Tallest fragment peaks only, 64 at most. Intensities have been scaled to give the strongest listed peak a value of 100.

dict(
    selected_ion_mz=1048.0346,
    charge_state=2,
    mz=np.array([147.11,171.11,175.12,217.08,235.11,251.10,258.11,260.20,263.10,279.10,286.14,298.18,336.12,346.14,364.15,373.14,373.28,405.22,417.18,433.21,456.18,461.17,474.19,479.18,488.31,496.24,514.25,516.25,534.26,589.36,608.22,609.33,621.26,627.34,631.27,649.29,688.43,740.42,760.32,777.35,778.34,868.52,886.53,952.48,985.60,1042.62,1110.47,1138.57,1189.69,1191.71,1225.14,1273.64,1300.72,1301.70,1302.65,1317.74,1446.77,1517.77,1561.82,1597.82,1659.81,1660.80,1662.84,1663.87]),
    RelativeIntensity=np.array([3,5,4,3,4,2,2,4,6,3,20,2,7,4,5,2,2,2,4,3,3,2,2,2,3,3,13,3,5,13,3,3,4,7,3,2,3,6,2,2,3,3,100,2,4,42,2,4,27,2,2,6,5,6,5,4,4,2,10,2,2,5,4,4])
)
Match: AVDFTDEQFGVPTVTDIIK (confidence 0.99)
PTMs: none; Chemical formula: C95H147N21O32; Intensity explained: 78%; Backbone bonds with an ion: 16 of 18; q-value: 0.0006; Residues the ladder does not order: A1-V2, P12-T13
Matched peaks: 147.11 = y1, 171.11 = b2, 217.08 = int. TD, 235.11 = int. DF-CO, 258.11 = int. EQ, 260.20 = y2, 263.10 = int. DF, 286.14 = b3, 298.18 = int. VPT, 364.15 = int. DFT, 373.14 = int. DEQ, 373.28 = y3, 405.22 = a4, 433.21 = b4, 479.18 = int. DFTD, 488.31 = y4, 514.25 = int. PTVTD, 516.25 = b5-H2O, 534.26 = b5, 589.36 = y5, 627.34 = int. PTVTDI, 631.27 = b6-H2O, 649.29 = b6, 688.43 = y6, 760.32 = b7-H2O, 778.34 = b7, 868.52 = y8-H2O, 886.53 = y8, 985.60 = y9, 1042.62 = y10, 1110.47 = b10, 1189.69 = y11, 1300.72 = y12-NH3, 1317.74 = y12, 1446.77 = y13, 1561.82 = y14, 1662.84 = y15

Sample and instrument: Sample source (organism): Enterobacter cloacae. Proteolytic enzyme: trypsin. Spectra from Q Exactive Plus. Charge deconvolution was applied to those fragments whose charge was readable.